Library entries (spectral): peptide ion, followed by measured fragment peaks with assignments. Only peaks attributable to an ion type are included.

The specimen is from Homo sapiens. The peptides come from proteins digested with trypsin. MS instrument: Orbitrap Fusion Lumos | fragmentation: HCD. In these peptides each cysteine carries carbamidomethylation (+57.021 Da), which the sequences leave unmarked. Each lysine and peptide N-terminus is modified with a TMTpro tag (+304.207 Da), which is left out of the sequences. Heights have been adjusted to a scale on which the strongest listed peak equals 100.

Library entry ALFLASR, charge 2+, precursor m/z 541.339
m=820.5256 i=31 b5
m=749.4879 i=56 b4
m=706.4241 i=18 y6
m=636.4042 i=100 b3
m=608.4095 i=10 a3
m=593.3405 i=12 y5
m=532.3329 i=30 parent-H2O++
m=489.3358 i=43 b2
m=446.2722 i=12 y4
m=429.2457 i=7 y4-NH3
m=376.2518 i=28 b1
m=348.2567 i=6 a1
m=333.1882 i=11 y3
m=332.1965 i=5 internal FLA
m=316.1616 i=20 y3-NH3
m=305.2145 i=16 whole tag
m=262.1510 i=11 y2
m=245.1245 i=27 y2-NH3
m=175.1189 i=77 y1
m=158.0925 i=21 y1-NH3
m=120.0810 i=23 imm. F
m=112.0871 i=6 imm. R-NH3
Confidence: very strong

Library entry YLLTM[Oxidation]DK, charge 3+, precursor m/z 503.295
m=795.4946 i=6 b4
m=777.4837 i=15 b4-H2O
m=750.4321 i=7 y4-CH4SO
m=713.3823 i=13 y3
m=694.4458 i=37 b3
m=666.4512 i=7 a3
m=649.3842 i=16 y3-CH4SO
m=581.3619 i=100 b2
m=566.3470 i=62 y2
m=553.3663 i=8 a2
m=468.2777 i=66 b1
m=451.3200 i=37 y1
m=440.2830 i=10 a1
m=305.2140 i=12 whole tag
Confidence: very strong

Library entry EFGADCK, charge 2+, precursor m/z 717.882
m=1001.5048 i=71 y6
m=984.4418 i=19 b6
m=956.4467 i=7 a6
m=854.4369 i=44 y5
m=824.4115 i=100 b5
m=797.4153 i=15 y4
m=726.3781 i=36 y3
m=709.3839 i=30 b4
m=708.8765 i=14 parent-H2O++
m=681.3895 i=8 a4
m=638.3477 i=21 b3
m=611.3514 i=93 y2
m=581.3264 i=29 b2
m=553.3316 i=9 a2
m=451.3207 i=28 y1
m=434.2577 i=78 b1
m=406.2626 i=15 a1
m=305.2146 i=28 whole tag
Confidence: very strong

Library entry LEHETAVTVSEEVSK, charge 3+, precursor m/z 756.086
m=1182.6534 i=12 y8
m=1084.5945 i=13 b7
m=1081.6051 i=12 y7
m=985.5289 i=12 b6
m=982.5372 i=42 y6
m=914.4905 i=7 b5
m=895.5037 i=17 y5
m=813.4431 i=12 b4
m=766.4645 i=20 y4
m=684.4004 i=15 b3
m=677.3723 i=15 b10-H2O++
m=642.8601 i=5 b9++
m=637.4208 i=37 y3
m=633.8547 i=11 b9-H2O++
m=593.3259 i=15 b8++
m=584.3206 i=100 b8-H2O++
m=547.3419 i=16 b2
m=542.8021 i=36 b7++
m=538.3525 i=80 y2
m=493.2675 i=84 b6++
m=484.2625 i=56 b6-H2O++
m=457.7491 i=61 b5++
m=451.3205 i=51 y1
m=448.7439 i=38 b5-H2O++
m=407.2253 i=34 b4++
m=346.1246 i=8 internal SEE
m=342.7038 i=20 b3++
m=305.2143 i=10 whole tag
m=267.1087 i=5 internal EH
m=110.0714 i=6 imm. H
Confidence: very strong

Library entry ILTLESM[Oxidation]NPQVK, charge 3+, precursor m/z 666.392
m=1222.6664 i=14 b8
m=1205.6368 i=5 b8-NH3
m=1158.6685 i=9 b8-CH4SO
m=1108.6223 i=7 b7
m=1090.6083 i=4 b7-H2O
m=961.5883 i=22 b6
m=943.5780 i=17 b6-H2O
m=889.5419 i=6 y5
m=874.5563 i=47 b5
m=846.5642 i=4 a5
m=775.4996 i=60 y4
m=745.5142 i=37 b4
m=727.5038 i=10 b4-H2O
m=678.4469 i=13 y3
m=661.4208 i=14 y3-NH3
m=632.4302 i=48 b3
m=614.4198 i=14 b3-H2O
m=550.3885 i=72 y2
m=531.3826 i=30 b2
m=451.3201 i=100 y1
m=418.2987 i=24 b1
m=390.3028 i=6 a1
m=388.2535 i=50 y4++
m=379.7407 i=16 y4-NH3++
m=349.1175 i=7 internal SM[Oxidation]N
m=325.1873 i=5 internal PQV
m=305.2142 i=12 whole tag
m=262.0855 i=6 internal M[Oxidation]N
m=235.0744 i=5 internal SM[Oxidation]
m=226.1184 i=36 internal PQ
m=217.0638 i=7 internal SM[Oxidation]-H2O
m=198.1234 i=5 internal PQ-CO
Confidence: very strong